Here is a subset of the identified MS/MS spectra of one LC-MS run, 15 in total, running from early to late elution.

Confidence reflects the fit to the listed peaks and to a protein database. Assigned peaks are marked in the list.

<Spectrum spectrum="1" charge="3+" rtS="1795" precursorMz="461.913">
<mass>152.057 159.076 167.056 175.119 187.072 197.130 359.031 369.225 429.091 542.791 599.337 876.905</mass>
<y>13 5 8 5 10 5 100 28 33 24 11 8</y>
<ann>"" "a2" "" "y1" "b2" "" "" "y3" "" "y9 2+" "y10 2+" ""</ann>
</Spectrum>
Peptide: GEISEENKKPPR
Est. probability: 90%
Next best: none in contention
Modified residues: none | Molecular formula: C58H98N18O21 | Theoretical neutral mass: 1382.7154 Da | Protein match: DNA topoisomerase 1 (topA, Q5LNX4)

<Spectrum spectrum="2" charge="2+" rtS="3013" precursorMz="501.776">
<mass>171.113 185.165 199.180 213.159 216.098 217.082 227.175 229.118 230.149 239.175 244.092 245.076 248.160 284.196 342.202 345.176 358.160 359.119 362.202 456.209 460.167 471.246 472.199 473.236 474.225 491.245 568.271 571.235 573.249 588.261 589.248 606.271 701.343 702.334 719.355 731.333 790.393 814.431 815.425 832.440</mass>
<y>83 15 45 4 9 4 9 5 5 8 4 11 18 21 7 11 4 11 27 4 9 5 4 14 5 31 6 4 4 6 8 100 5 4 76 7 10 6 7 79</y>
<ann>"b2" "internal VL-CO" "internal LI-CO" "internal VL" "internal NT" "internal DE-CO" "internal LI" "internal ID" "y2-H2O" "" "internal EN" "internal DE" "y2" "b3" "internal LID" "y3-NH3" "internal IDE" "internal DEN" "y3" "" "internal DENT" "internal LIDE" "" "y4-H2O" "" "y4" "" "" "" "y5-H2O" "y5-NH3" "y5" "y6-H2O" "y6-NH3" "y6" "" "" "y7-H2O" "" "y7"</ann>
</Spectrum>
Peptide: AVLIDENTK
Est. probability: 99%
Next best: none in contention
Modified residues: none | Molecular formula: C43H75N11O16 | Theoretical neutral mass: 1001.5393 Da | Protein match: Succinate--CoA ligase [ADP-forming] subunit alpha (sucD, Q5LXC5)

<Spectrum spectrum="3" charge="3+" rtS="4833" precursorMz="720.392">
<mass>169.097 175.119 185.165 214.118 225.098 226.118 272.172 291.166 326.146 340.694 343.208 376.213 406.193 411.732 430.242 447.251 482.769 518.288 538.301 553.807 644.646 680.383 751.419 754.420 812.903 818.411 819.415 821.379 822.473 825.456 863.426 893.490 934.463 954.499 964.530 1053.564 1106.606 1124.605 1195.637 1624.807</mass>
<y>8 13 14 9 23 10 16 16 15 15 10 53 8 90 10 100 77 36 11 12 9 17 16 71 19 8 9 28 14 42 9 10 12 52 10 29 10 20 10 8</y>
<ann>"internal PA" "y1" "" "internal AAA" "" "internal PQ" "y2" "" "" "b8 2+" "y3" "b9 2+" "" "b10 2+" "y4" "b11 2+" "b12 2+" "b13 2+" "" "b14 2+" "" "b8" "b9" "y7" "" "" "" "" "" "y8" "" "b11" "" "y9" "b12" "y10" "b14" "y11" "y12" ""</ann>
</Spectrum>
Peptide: AARPAAAAAAAAAAVEAPQVSAPR
Est. probability: 99%
Next best: none in contention
Modified residues: none | Molecular formula: C92H155N31O29 | Theoretical neutral mass: 2158.1607 Da | Protein match: Chromosomal replication initiator protein DnaA (dnaA, Q5LWV4)
Likely co-fragmented peptide: IVSHTPIEVDHLGQVMDSGK, charge 3, m/z 721.37; its peaks: y3 291.166, y4 406.193, b5 538.301, y8 821.379, y9 934.463, y15 1624.807

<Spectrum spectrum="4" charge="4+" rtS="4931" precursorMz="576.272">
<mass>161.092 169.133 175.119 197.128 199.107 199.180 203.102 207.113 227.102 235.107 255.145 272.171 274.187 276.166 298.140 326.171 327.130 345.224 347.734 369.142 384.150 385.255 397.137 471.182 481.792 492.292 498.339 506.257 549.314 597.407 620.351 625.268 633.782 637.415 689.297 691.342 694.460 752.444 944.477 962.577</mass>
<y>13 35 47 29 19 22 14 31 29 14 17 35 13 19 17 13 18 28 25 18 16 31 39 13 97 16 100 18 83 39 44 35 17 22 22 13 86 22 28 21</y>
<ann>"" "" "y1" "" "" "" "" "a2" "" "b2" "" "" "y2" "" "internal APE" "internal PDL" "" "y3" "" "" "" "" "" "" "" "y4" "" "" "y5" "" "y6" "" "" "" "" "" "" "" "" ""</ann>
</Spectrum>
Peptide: YAPEASAESHPDLDQAAGFAVR
Est. probability: 90%
Next best: none in contention
Modified residues: none | Molecular formula: C100H148N28O35 | Theoretical neutral mass: 2301.0662 Da | Protein match: Lysine--tRNA ligase (lysS, Q5LW87)
Likely co-fragmented peptide: TTSC(cam)LSGPNDPVIIPR, charge 3, m/z 576.30; its peaks: b2 203.102, y2 272.171, y3 385.255, y4 498.339, y5 597.407, y6 694.460

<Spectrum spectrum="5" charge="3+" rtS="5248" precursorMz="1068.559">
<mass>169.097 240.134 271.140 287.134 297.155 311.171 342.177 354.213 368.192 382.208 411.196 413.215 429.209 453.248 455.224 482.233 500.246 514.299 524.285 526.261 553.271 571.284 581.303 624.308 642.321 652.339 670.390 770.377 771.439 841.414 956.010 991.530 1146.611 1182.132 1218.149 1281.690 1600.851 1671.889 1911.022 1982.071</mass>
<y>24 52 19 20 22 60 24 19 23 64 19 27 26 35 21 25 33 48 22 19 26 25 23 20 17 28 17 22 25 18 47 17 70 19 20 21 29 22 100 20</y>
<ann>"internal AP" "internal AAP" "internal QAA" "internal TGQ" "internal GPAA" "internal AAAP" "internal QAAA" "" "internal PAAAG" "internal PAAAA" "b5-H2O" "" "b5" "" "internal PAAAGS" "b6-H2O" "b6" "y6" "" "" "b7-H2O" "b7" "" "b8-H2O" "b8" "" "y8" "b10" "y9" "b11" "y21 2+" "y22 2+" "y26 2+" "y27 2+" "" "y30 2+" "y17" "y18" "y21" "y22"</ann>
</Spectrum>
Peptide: AATGQAAAGAAAPAAAAPAAAGSDDLTKITGVGPAAAK
Est. probability: 90%
Next best: none in contention
Modified residues: none | Molecular formula: C136H227N41O48 | Theoretical neutral mass: 3202.6582 Da | Protein match: Large ribosomal subunit protein bL21 (rplU, Q5LRY0)

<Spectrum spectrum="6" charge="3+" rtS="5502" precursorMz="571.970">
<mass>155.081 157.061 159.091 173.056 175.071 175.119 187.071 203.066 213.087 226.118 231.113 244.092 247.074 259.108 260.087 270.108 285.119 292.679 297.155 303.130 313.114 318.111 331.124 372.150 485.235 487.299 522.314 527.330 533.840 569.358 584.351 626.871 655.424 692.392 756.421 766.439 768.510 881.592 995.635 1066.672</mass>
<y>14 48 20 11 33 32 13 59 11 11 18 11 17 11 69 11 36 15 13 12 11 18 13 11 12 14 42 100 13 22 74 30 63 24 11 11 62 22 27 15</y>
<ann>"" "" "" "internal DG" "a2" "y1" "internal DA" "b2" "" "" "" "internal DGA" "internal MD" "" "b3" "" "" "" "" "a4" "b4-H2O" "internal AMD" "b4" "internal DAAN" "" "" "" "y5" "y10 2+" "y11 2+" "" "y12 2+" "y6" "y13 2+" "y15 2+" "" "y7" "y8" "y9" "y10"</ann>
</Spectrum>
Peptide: SDGAMDAANLIKPALAR
Est. probability: 99%
Next best: none in contention
Modified residues: none | Molecular formula: C72H124N22O24S | Theoretical neutral mass: 1712.8880 Da | Protein match: Chaperone protein ClpB (clpB, Q5LND5)

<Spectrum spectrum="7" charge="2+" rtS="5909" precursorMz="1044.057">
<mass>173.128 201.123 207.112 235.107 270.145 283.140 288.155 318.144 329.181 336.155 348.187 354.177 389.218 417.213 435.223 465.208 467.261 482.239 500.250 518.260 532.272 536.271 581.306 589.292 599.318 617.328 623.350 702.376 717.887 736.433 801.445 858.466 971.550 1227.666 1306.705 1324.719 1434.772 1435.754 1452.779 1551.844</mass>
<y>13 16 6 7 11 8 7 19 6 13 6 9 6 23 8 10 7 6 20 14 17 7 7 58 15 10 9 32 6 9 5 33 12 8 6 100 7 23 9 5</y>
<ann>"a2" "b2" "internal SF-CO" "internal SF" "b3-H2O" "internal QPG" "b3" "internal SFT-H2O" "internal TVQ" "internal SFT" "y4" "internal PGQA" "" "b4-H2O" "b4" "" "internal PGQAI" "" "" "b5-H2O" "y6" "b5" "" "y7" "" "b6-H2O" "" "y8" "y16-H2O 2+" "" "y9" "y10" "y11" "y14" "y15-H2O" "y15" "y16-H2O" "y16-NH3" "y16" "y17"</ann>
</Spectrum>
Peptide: TVSFTVQPGQAIGVIGPSGSGK
Est. probability: 99%
Next best: none in contention
Modified residues: none | Molecular formula: C92H151N25O30 | Theoretical neutral mass: 2086.1059 Da | Protein match: Type I secretion system ATPase (SPO3728, Q5LM36)

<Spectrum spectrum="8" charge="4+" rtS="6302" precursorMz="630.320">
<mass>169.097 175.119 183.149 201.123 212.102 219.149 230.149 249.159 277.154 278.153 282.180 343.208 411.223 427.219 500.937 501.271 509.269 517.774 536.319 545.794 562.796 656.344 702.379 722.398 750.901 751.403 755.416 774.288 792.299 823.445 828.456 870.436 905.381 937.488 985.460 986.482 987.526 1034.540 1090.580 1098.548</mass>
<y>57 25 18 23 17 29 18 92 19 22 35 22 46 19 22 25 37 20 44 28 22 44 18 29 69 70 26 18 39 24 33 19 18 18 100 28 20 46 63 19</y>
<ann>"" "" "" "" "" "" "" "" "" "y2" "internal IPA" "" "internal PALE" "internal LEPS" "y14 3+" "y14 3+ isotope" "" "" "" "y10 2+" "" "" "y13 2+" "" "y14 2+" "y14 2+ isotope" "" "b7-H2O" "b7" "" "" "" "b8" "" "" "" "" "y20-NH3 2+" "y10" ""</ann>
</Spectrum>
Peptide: LC(cam)C(cam)ATEGIIPALEPSHALAHVMK
Est. probability: 90%
Next best: none in contention
Modified residues: carbamidomethylation on C2 and carbamidomethylation on C3 | Molecular formula: C109H180N30O32S3 | Theoretical neutral mass: 2517.2542 Da | Protein match: Tryptophan synthase beta chain (trpB, Q5LV94)

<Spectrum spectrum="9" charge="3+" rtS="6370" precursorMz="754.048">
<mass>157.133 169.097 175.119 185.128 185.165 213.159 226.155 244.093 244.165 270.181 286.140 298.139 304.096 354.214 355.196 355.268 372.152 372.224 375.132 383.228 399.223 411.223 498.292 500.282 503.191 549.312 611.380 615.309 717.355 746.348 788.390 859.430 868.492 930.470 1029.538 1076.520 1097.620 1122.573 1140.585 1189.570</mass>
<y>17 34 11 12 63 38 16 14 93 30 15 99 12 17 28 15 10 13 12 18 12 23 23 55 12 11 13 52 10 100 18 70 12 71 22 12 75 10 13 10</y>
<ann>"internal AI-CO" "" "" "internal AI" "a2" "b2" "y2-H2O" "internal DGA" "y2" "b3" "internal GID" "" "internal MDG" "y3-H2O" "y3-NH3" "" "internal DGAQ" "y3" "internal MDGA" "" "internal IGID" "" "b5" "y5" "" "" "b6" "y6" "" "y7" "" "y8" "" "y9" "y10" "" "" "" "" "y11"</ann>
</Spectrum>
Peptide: VIGIDLGTTNSC(cam)VAIMDGAQPK
Est. probability: 99%
Next best: none in contention
Modified residues: carbamidomethylation on C12 | Molecular formula: C95H162N26O33S2 | Theoretical neutral mass: 2259.1239 Da | Protein match: Chaperone protein DnaK (dnaK, Q5LWJ6)

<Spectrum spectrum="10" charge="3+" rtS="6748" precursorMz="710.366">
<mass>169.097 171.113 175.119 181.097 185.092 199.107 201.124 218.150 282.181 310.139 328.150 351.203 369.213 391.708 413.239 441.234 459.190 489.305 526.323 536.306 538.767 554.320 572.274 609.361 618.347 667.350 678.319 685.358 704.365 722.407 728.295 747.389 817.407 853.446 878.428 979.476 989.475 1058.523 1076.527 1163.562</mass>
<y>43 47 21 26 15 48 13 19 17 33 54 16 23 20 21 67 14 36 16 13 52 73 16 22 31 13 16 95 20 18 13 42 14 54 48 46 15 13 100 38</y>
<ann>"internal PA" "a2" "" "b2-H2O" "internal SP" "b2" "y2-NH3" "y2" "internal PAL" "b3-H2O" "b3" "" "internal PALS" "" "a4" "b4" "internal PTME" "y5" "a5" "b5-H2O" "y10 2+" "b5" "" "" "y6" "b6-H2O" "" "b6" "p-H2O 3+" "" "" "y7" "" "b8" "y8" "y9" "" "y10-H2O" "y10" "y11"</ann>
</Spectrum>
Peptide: PTEILMPALSPTMEEGTLAK
Est. probability: 99%
Next best: none in contention
Modified residues: none | Molecular formula: C93H157N21O31S2 | Theoretical neutral mass: 2128.0796 Da | Protein match: Acetyltransferase component of pyruvate dehydrogenase complex (pdhC, Q5LR87)

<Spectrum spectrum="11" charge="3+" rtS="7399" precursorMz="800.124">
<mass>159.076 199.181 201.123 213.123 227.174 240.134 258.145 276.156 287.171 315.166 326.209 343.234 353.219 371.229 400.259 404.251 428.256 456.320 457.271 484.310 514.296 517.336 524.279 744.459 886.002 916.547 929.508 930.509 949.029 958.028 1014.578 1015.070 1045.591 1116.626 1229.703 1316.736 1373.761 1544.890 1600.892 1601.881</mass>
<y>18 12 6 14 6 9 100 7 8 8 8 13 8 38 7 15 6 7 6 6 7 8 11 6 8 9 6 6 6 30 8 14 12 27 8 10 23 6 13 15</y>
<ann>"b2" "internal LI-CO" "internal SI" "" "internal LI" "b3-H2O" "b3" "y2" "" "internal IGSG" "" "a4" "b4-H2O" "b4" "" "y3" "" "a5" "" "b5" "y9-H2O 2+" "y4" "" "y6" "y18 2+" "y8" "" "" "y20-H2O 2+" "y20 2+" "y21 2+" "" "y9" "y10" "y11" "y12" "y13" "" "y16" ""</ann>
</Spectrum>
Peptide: TGVLIGSGIGGLGSIAETANLIKEK
Est. probability: 99%
Next best: none in contention
Modified residues: none | Molecular formula: C105H184N28O35 | Theoretical neutral mass: 2397.3479 Da | Protein match: 3-oxoacyl-[acyl-carrier-protein] synthase 2 (fabF, Q5LR60)

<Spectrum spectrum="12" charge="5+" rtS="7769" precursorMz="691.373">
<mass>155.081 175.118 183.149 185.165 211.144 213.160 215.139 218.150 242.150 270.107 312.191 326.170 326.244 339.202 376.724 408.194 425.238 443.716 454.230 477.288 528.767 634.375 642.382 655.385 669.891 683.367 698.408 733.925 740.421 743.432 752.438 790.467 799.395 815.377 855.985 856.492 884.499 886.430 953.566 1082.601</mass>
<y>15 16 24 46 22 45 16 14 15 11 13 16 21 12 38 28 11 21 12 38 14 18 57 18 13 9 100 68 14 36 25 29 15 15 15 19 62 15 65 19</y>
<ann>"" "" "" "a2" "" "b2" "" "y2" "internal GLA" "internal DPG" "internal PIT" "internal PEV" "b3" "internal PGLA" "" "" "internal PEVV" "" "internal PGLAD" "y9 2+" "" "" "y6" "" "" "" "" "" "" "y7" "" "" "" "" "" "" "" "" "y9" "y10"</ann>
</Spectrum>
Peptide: VILVNSNPATIMTDPGLADATYIEPITPEVVAK
Est. probability: 90%
Next best: none in contention
Modified residues: none | Molecular formula: C155H254N36O50S | Theoretical neutral mass: 3451.8160 Da | Protein match: Carbamoyl phosphate synthase large chain (carB, Q5LUX9)

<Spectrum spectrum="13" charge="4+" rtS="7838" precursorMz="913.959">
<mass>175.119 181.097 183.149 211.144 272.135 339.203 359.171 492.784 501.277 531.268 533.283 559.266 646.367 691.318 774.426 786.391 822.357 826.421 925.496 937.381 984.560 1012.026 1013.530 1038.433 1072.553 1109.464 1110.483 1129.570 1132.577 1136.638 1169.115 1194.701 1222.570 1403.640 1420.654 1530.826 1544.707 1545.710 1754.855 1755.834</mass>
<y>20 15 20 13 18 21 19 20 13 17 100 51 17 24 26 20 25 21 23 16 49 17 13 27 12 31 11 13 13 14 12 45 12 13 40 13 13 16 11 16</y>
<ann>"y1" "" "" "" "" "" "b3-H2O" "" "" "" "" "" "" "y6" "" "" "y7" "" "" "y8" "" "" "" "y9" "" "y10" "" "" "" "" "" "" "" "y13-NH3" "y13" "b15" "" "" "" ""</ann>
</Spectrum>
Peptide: FTQAGSEVSALLGRIPSAVGYQPTLATDMGAMQER
Est. probability: 90%
Next best: none in contention
Modified residues: none | Molecular formula: C157H254N44O52S2 | Theoretical neutral mass: 3651.8025 Da | Protein match: ATP synthase subunit beta (atpD, Q5LNP1)
Likely co-fragmented peptide: RDGMVPGIVFGGDNEPLPIQIPFNR, charge 3, m/z 913.48; its peaks: b2 272.135, y4 533.283, b5 559.266, y5 646.367, y6 774.426, b8 826.421, b9 925.496, y8 984.560, b10 1072.553, y10 1194.701, b15 1544.707, b17 1754.855

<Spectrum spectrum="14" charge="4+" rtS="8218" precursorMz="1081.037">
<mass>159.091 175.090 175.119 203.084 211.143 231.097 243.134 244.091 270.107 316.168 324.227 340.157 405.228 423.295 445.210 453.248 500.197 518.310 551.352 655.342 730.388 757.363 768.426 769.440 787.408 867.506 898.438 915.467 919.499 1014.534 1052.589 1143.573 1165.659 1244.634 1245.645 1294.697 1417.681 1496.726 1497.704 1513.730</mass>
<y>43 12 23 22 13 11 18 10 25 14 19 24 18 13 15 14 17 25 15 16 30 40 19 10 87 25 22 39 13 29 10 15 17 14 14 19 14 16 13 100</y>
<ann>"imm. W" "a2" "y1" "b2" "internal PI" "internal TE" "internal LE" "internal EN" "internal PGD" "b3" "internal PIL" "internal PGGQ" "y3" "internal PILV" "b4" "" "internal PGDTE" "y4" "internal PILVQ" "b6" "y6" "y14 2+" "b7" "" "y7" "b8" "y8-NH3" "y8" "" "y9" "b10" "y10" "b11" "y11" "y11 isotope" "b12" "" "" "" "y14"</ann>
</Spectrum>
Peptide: AMLEPILVQGIEPGGQLTTTTEVENWPGDTEVQGPDLMVR
Est. probability: 90%
Next best: none in contention
Modified residues: none | Molecular formula: C188H302N48O64S2 | Theoretical neutral mass: 4320.1294 Da | Protein match: Thioredoxin reductase (trxB, Q5LUZ9)

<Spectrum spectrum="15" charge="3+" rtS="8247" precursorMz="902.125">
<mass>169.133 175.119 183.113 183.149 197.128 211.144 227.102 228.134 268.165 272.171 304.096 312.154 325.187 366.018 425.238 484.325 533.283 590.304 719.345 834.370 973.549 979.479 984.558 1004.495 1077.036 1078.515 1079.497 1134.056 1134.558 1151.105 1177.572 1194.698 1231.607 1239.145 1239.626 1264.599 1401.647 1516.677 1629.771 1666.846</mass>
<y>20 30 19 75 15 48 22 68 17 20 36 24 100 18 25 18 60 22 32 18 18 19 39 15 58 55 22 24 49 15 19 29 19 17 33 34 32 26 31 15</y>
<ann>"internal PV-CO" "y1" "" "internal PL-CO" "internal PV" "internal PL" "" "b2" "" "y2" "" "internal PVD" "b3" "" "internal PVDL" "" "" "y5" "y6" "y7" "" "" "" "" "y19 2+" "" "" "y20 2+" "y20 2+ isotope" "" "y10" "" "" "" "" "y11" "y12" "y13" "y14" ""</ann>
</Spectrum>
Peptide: INPLNPVDLVIDHSVMIDEFGNPR
Est. probability: 90%
Next best: none in contention
Modified residues: none | Molecular formula: C120H190N32O37S | Theoretical neutral mass: 2703.3690 Da | Protein match: Aconitate hydratase (acnA, Q5LR20)

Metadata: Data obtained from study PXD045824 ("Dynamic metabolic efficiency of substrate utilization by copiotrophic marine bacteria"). The study covers Alteromonas macleodii and Ruegeria pomeroyi DSS-3. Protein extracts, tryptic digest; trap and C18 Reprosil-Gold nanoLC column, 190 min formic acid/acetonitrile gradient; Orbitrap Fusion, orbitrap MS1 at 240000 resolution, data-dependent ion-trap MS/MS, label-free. Sample conditions: strain: DSS-3; material: cells; medium: acetate. The digestion used trypsin. Spectra from Orbitrap Fusion.